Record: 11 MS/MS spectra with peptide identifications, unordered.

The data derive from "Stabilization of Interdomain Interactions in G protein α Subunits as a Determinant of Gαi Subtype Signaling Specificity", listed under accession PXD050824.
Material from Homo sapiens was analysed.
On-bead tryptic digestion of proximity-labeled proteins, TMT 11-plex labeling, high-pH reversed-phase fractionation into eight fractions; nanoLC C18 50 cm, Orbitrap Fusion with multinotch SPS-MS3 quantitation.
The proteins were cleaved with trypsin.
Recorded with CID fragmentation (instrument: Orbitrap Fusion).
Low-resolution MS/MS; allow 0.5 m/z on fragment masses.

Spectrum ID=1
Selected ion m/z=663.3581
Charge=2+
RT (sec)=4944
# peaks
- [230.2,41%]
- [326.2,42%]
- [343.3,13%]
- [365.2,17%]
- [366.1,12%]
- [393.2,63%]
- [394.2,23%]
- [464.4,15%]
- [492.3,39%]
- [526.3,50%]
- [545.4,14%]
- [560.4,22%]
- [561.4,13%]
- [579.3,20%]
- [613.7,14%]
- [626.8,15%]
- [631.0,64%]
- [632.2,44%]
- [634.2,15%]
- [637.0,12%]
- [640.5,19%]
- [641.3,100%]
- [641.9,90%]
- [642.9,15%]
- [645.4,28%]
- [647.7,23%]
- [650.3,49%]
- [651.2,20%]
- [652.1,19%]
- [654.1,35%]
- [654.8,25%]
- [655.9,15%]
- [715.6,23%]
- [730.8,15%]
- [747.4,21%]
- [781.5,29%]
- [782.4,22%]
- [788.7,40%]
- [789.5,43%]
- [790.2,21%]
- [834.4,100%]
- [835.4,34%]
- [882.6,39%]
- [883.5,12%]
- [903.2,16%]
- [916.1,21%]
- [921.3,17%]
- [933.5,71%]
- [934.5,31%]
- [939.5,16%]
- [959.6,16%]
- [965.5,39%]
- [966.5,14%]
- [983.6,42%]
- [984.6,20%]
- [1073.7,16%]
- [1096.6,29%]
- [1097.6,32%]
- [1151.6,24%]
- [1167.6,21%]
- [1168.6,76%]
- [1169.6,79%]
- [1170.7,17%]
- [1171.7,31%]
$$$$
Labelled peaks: 343.3 = y3, 365.2 = a1 or y7-H2O++, 393.2 = b1, 394.2 = b1 iso1, 464.4 = a2, 492.3 = b2, 545.4 = y5, 579.3 = b3, 650.3 = b4, 651.2 = b4 iso1, 654.1 = parent-H2O++, 747.4 = y7, 781.5 = b5, 834.4 = y8, 835.4 = y8 iso1, 882.6 = b6, 883.5 = b6 iso1, 933.5 = y9, 934.5 = y9 iso1, 965.5 = b7-H2O, 966.5 = b7-H2O iso1, 983.6 = b7, 984.6 = b7 iso1, 1151.6 = b9
Call: [TMT6plex]-YVSAMTTPAR [near certain]
Mods: a TMT 6/10/11-plex tag on the N-terminus
From protein: Pro-neuregulin-1, membrane-bound isoform (NRG1, Q02297)
Residues whose order the peaks leave open: P8-A9

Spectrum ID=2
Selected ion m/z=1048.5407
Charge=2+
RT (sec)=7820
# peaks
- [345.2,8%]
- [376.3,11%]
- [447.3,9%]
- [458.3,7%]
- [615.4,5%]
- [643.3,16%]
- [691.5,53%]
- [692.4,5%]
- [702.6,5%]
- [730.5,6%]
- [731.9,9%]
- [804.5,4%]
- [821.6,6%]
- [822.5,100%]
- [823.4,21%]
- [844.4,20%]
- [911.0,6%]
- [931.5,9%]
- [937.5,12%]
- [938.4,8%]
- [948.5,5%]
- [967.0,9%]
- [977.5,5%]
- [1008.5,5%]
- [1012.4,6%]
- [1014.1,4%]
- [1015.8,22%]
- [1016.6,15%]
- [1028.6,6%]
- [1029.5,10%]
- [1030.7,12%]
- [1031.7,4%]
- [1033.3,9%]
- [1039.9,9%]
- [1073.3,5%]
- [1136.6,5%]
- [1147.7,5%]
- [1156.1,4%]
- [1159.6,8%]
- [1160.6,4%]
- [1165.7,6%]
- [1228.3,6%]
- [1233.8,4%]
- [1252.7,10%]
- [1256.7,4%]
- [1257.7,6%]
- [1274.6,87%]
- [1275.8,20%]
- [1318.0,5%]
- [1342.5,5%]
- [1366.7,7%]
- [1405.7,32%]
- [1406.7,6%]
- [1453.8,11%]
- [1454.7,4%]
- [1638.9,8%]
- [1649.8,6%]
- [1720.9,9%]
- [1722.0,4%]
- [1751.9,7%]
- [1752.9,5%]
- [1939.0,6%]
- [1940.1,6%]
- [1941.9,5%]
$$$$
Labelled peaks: 345.2 = b1, 376.3 = y1, 447.3 = y2, 458.3 = b2, 615.4 = a4, 643.3 = b4, 691.5 = y4, 692.4 = y4 iso1, 730.5 = b5, 804.5 = y5-H2O, 822.5 = y5, 823.4 = y5 iso1, 844.4 = b6, 931.5 = b7, 937.5 = y6, 938.4 = y6 iso1, 1028.6 = b8-H2O, 1029.5 = b8-NH3, 1147.7 = y8-H2O, 1159.6 = b9, 1160.6 = b9 iso1, 1165.7 = y8, 1252.7 = y9, 1256.7 = b10-H2O, 1257.7 = b10-NH3, 1274.6 = b10, 1275.8 = b10 iso1, 1366.7 = y10, 1405.7 = b11, 1406.7 = b11 iso1, 1453.8 = y11, 1454.7 = y11 iso1, 1638.9 = y13, 1649.8 = b13, 1720.9 = b14, 1722.0 = b14 iso1, 1751.9 = y14, 1752.9 = y14 iso1
Call: [TMT6plex]-DLGQSNSDLDMPFAK[TMT6plex] [near certain]
Mods: a TMT 6/10/11-plex tag on the N-terminus and a TMT 6/10/11-plex tag on K15
From protein: Liprin-beta-1 (PPFIBP1, Q86W92)
Residues whose order the peaks leave open: G3-Q4, D8-L9, P12-F13

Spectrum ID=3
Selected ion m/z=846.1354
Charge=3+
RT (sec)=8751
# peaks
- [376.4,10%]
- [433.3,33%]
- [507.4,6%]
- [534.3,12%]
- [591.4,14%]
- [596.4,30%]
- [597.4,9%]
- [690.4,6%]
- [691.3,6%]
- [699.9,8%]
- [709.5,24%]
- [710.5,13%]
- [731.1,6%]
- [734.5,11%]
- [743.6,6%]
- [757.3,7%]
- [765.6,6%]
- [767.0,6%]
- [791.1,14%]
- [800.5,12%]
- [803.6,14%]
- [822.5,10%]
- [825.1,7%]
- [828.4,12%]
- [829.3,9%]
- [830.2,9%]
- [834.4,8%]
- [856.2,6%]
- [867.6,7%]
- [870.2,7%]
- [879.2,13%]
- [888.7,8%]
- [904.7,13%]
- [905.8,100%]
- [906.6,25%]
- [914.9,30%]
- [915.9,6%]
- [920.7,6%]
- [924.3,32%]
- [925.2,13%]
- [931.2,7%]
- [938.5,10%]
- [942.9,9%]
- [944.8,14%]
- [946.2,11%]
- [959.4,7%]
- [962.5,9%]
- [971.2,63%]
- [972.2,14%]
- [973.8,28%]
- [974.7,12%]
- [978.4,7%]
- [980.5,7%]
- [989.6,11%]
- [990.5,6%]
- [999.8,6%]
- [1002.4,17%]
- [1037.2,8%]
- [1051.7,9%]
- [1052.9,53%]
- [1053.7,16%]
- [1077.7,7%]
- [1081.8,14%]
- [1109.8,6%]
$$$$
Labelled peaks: 376.4 = y1, 433.3 = y2, 596.4 = y3, 597.4 = y3 iso1, 699.9 = b10++, 709.5 = y4, 710.5 = y4 iso1, 734.5 = b11-H2O++, 743.6 = b11++, 757.3 = b5, 791.1 = b12-H2O++, 828.4 = b13++, 870.2 = b14-H2O++, 879.2 = b14++, 904.7 = b6, 905.8 = b15-H2O++, 914.9 = b15++, 920.7 = y7-H2O, 931.2 = y15-H2O++, 938.5 = y7, 971.2 = b16++, 1051.7 = y8, 1052.9 = b17++
Call: [TMT6plex]-MPLSVFPYYASLGTALYGK[TMT6plex] [very likely]
Mods: a TMT 6/10/11-plex tag on the N-terminus and a TMT 6/10/11-plex tag on K19
From protein: Protein mono-ADP-ribosyltransferase PARP14 (PARP14, Q460N5)
Residues whose order the peaks leave open: M1-V5, P7-A10

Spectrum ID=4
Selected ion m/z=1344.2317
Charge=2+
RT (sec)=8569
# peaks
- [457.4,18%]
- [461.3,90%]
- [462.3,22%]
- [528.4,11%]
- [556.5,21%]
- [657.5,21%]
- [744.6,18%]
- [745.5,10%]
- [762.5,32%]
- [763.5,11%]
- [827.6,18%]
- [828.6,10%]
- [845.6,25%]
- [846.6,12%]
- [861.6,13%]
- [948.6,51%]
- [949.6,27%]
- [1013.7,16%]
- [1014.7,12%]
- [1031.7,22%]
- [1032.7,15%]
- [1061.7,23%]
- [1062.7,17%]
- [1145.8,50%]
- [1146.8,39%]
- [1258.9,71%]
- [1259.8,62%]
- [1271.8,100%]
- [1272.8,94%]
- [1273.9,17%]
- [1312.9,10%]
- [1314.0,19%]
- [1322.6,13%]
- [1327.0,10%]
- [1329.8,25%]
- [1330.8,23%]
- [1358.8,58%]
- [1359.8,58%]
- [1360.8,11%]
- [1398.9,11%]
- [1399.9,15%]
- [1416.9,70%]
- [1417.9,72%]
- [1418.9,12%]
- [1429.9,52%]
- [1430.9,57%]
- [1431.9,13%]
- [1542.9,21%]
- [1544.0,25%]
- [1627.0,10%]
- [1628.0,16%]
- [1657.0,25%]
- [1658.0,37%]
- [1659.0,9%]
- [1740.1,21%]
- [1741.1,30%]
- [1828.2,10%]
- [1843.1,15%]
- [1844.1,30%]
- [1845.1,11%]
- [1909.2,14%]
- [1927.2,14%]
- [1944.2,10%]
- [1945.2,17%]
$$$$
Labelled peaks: 457.4 = b2, 461.3 = y4, 462.3 = y4 iso1, 528.4 = a3, 556.5 = b3, 657.5 = b4, 744.6 = b5, 745.5 = b5 iso1, 762.5 = y7, 763.5 = y7 iso1, 827.6 = b6-H2O, 845.6 = b6, 846.6 = b6 iso1, 861.6 = y8, 948.6 = y9, 949.6 = y9 iso1, 1013.7 = b7-H2O, 1031.7 = b7, 1032.7 = b7 iso1, 1061.7 = y10, 1062.7 = y10 iso1, 1145.8 = b8, 1146.8 = b8 iso1, 1258.9 = b9, 1259.8 = b9 iso1, 1271.8 = y12, 1272.8 = y12 iso1, 1312.9 = b10-NH3, 1329.8 = b10, 1330.8 = b10 iso1, 1358.8 = y13, 1359.8 = y13 iso1, 1398.9 = b11-H2O, 1399.9 = b11-NH3, 1416.9 = b11, 1417.9 = b11 iso1, 1429.9 = y14, 1430.9 = y14 iso1, 1542.9 = y15, 1627.0 = b13, 1657.0 = y16, 1740.1 = b14, 1843.1 = y17, 1909.2 = b16-NH3, 1927.2 = y18-NH3, 1944.2 = y18
Call: [TMT6plex]-LNVTSTWNLASPLLSVSVDGTQR [near certain]
Mods: a TMT 6/10/11-plex tag on the N-terminus
From protein: Propionyl-CoA carboxylase alpha chain, mitochondrial (PCCA, P05165)
Residues whose order the peaks leave open: L1-N2, P12-L13, S17-D19, G20-R23

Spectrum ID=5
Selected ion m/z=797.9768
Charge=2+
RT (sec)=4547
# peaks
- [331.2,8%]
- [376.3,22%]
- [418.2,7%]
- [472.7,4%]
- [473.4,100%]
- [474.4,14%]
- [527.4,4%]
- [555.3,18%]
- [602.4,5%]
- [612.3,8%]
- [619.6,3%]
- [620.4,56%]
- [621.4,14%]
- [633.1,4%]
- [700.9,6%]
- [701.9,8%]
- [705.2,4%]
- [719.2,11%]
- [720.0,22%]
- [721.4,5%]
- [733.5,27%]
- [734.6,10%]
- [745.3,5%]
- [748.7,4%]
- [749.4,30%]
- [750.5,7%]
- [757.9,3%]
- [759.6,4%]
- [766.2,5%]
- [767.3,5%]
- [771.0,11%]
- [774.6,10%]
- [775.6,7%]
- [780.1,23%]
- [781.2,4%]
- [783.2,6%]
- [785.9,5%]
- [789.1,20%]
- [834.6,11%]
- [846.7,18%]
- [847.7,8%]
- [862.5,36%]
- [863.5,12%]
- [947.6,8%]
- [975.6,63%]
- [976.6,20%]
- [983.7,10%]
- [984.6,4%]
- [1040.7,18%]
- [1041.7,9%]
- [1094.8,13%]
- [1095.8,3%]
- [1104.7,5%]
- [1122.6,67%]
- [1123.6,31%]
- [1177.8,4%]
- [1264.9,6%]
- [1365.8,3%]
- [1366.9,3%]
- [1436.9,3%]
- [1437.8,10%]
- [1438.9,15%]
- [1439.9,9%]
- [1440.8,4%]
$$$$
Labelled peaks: 331.2 = b1, 376.3 = y1, 418.2 = b2, 473.4 = y2, 474.4 = y2 iso1, 527.4 = a3, 555.3 = b3, 602.4 = y3-H2O, 612.3 = b4, 620.4 = y3, 621.4 = y3 iso1, 633.1 = y9++, 721.4 = a5, 733.5 = y4, 734.6 = y4 iso1, 749.4 = b5, 750.5 = b5 iso1, 789.1 = parent-H2O++, 846.7 = y5, 847.7 = y5 iso1, 862.5 = b6, 863.5 = b6 iso1, 947.6 = a7, 975.6 = b7, 976.6 = b7 iso1, 983.7 = y6, 984.6 = y6 iso1, 1040.7 = y7, 1041.7 = y7 iso1, 1104.7 = b8-H2O, 1122.6 = b8, 1123.6 = b8 iso1, 1177.8 = y8, 1264.9 = y9
Call: [TMT6plex]-TSHGHLIFPK[TMT6plex] [near certain]
Mods: a TMT 6/10/11-plex tag on the N-terminus and a TMT 6/10/11-plex tag on K10
From protein: Integrin alpha-2 (ITGA2, P17301)
Residues whose order the peaks leave open: none

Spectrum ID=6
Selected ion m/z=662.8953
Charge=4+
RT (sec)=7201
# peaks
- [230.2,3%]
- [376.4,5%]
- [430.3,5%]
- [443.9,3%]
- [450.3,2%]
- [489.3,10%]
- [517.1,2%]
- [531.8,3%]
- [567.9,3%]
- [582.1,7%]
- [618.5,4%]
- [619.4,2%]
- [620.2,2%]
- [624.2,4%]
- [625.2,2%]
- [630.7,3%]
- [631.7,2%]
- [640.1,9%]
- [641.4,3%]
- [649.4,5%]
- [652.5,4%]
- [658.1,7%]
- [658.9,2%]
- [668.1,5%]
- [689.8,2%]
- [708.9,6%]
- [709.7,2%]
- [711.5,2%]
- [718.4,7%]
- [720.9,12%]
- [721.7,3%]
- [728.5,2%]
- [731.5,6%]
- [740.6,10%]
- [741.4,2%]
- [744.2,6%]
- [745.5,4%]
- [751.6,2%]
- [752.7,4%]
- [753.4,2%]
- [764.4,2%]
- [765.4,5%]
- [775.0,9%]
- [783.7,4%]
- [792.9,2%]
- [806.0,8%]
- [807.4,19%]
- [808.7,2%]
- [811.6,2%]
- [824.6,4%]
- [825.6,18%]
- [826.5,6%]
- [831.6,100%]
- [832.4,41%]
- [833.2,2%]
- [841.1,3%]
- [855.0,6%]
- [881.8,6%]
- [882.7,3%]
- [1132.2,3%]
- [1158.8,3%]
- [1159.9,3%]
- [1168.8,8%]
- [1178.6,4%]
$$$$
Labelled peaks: 376.4 = y1, 430.3 = b2, 489.3 = y2, 618.5 = y3, 619.4 = y3 iso1, 640.1 = b13+++, 658.1 = y9++, 668.1 = b8++, 718.4 = b9++, 720.9 = b15+++, 731.5 = y4, 740.6 = y15+++, 744.2 = y11++, 775.0 = b10++, 824.6 = b11++
Call: [TMT6plex]-AEVK[TMT6plex]FEGDTLVNRIELK[TMT6plex] [near certain]
Mods: a TMT 6/10/11-plex tag on the N-terminus, a TMT 6/10/11-plex tag on K4 and a TMT 6/10/11-plex tag on K17
From protein: Green fluorescent protein (GFP, P42212)
Residues whose order the peaks leave open: A1-E2, V3-E6, G7-D8, N12-R13

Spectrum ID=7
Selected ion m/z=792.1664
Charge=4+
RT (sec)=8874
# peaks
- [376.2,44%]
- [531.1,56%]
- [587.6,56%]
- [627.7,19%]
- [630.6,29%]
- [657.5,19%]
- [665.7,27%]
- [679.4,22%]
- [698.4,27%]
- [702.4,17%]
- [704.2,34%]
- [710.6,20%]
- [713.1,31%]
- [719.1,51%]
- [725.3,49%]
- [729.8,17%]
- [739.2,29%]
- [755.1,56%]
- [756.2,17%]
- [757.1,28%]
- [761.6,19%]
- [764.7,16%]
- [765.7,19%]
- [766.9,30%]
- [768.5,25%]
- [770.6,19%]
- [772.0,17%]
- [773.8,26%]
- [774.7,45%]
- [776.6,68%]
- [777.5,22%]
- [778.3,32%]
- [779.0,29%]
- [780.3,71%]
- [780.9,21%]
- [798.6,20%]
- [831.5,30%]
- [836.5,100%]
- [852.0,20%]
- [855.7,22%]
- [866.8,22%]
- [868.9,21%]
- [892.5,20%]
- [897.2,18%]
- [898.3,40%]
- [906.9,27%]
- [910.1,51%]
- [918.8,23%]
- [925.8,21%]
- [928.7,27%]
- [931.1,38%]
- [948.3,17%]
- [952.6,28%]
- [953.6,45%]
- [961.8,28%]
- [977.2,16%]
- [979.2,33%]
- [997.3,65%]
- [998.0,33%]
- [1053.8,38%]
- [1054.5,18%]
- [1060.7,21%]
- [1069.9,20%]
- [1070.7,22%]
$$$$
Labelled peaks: 755.1 = y14++, 798.6 = b5, 836.5 = y15++, 910.1 = y16++, 953.6 = y17++, 961.8 = b6, 997.3 = y18++, 1053.8 = y19++, 1060.7 = b7
Call: [TMT6plex]-VQLLDYVISSFYPEIQAAHASDSVQR [very likely]
Mods: a TMT 6/10/11-plex tag on the N-terminus
From protein: Protein adenylyltransferase SelO, mitochondrial (SELENOO, Q9BVL4)
Residues whose order the peaks leave open: V1-D5, P13-R26

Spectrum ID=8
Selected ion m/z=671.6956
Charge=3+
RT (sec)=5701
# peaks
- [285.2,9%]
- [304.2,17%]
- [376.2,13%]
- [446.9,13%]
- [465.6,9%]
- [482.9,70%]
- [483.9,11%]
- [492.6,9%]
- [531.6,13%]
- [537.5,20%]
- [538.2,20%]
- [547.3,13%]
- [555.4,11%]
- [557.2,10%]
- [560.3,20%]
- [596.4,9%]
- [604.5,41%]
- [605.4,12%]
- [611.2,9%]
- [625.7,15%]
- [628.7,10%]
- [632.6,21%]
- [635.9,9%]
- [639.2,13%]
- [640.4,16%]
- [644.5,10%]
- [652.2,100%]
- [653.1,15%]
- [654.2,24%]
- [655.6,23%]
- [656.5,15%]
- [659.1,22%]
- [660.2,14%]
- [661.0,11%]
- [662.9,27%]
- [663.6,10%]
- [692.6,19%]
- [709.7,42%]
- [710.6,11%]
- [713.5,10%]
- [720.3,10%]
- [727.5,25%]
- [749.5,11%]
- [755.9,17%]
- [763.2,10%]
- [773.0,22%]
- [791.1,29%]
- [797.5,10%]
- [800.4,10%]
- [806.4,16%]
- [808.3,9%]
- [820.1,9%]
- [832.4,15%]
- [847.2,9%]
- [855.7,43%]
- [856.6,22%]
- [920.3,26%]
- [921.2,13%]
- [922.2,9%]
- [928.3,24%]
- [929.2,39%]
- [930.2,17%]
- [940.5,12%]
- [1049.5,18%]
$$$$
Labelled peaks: 304.2 = y2, 482.9 = b4++, 547.3 = b5++, 596.4 = y4, 604.5 = b6++, 632.6 = y10++, 709.7 = b8++, 791.1 = b9++, 806.4 = y6, 855.7 = b10++, 920.3 = y7 or b11++, 1049.5 = y8
Call: [TMT6plex]-K[TMT6plex]YVDENPLYEER [near certain]
Mods: a TMT 6/10/11-plex tag on the N-terminus and a TMT 6/10/11-plex tag on K1
From protein: Zinc finger protein 318 (ZNF318, Q5VUA4)
Residues whose order the peaks leave open: K1-Y2, V3-D4, P7-L8, E11-R12

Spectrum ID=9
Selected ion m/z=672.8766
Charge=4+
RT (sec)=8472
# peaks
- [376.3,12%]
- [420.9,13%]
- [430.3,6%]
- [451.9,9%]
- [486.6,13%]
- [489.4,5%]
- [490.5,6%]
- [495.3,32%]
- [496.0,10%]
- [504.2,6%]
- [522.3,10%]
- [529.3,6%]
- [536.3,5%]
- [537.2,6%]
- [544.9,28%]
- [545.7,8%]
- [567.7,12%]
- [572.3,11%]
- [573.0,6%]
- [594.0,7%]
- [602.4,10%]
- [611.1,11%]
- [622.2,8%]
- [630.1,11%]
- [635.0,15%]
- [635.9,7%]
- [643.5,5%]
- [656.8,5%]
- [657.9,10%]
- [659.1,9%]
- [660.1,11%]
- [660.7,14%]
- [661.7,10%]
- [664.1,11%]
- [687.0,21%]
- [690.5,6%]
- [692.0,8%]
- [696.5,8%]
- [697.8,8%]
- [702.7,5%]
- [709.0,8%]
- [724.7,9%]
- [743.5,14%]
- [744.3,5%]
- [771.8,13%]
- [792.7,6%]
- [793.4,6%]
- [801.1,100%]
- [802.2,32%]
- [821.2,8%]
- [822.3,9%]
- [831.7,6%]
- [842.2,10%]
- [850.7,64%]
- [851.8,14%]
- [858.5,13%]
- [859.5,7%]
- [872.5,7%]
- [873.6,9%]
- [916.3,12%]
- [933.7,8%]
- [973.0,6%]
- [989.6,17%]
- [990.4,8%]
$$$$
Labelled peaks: 376.3 = y1, 430.3 = b2, 489.4 = y2, 495.3 = b7++, 529.3 = b3, 567.7 = y12+++, 602.4 = y3 or b9++, 630.1 = y8++, 643.5 = b4, 687.0 = y9++, 743.5 = y10++, 801.1 = y11++, 850.7 = y12++, 858.5 = b6, 859.5 = b6 iso1, 916.3 = y13++, 973.0 = y14++, 989.6 = b7, 990.4 = b7 iso1
Call: [TMT6plex]-VTVNTNMVDLNDYLQHILK[TMT6plex] [near certain]
Mods: a TMT 6/10/11-plex tag on the N-terminus and a TMT 6/10/11-plex tag on K19
From protein: Coatomer subunit beta (COPB1, P53618)
Residues whose order the peaks leave open: V1-T2, D12-I17

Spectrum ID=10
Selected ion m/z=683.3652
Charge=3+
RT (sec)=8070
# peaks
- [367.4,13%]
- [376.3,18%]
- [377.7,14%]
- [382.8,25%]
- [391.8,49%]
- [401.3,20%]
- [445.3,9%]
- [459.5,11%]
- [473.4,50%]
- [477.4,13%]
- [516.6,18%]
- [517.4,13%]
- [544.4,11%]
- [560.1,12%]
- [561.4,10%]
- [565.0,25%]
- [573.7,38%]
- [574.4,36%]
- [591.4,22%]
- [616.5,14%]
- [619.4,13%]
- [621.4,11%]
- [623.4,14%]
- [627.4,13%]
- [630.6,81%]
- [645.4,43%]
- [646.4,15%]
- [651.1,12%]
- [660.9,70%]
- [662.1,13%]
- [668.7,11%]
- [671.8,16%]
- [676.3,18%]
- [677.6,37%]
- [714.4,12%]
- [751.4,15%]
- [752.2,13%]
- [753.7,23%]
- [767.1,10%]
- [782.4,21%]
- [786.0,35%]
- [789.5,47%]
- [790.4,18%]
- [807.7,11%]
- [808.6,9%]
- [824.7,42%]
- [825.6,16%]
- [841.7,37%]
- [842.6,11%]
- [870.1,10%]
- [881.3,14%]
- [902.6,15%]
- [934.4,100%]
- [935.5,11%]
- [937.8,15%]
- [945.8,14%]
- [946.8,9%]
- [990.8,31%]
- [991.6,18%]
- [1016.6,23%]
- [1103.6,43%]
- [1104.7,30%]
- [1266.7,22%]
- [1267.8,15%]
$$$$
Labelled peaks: 391.8 = b5++, 401.3 = y3, 445.3 = b2, 473.4 = b6++, 544.4 = b3, 573.7 = b8++, 621.4 = b9-H2O++, 627.4 = b4-H2O, 630.6 = b9++, 645.4 = b4, 646.4 = b4 iso1, 676.3 = y5, 677.6 = parent-H2O+++, 767.1 = b11++, 782.4 = b5, 789.5 = y6, 790.4 = y6 iso1, 824.7 = b12++, 881.3 = b13++, 902.6 = y7, 937.8 = b14++, 1016.6 = y8, 1103.6 = y9, 1104.7 = y9 iso1, 1266.7 = y10, 1267.8 = y10 iso1
Call: [TMT6plex]-SQVTHYSNLLC[Carbamidomethyl]DLLR [near certain]
Mods: a TMT 6/10/11-plex tag on the N-terminus and carbamidomethylation on C11
From protein: Breast cancer anti-estrogen resistance protein 1 (BCAR1, P56945)
Residues whose order the peaks leave open: S1-Q2

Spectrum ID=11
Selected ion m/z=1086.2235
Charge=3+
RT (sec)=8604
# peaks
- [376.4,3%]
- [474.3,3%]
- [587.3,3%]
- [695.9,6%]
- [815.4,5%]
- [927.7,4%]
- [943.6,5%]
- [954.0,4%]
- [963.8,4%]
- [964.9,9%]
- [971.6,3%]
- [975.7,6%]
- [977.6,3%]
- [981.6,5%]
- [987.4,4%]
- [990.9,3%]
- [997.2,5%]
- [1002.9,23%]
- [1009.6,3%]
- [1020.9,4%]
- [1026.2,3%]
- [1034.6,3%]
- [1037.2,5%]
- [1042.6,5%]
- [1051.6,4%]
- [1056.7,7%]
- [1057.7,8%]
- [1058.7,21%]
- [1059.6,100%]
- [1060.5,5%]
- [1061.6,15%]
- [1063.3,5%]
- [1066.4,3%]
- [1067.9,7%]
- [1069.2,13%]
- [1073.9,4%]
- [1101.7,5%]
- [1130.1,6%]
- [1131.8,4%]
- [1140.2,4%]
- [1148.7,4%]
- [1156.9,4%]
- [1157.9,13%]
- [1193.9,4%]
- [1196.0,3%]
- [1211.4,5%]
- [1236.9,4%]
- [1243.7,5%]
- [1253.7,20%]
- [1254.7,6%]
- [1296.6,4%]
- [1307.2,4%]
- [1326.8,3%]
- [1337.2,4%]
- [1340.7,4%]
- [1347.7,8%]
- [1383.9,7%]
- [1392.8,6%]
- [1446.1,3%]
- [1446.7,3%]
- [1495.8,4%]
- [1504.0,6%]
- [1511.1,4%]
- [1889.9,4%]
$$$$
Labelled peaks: 474.3 = y4, 587.3 = y5, 815.4 = y7, 943.6 = y8, 1002.9 = b16++, 1034.6 = b8, 1042.6 = y9, 1157.9 = b19++, 1243.7 = b10-H2O, 1253.7 = y11, 1254.7 = y11 iso1, 1326.8 = b22-H2O++, 1495.8 = y13, 1889.9 = b15
Call: [TMT6plex]-SFPDTGSLNLELEEQNPNVQDILGELR [very likely]
Mods: a TMT 6/10/11-plex tag on the N-terminus
From protein: Negative elongation factor A (NELFA, Q9H3P2)
Residues whose order the peaks leave open: S1-L8, N9-E14, P17-N18, D21-I22, G24-R27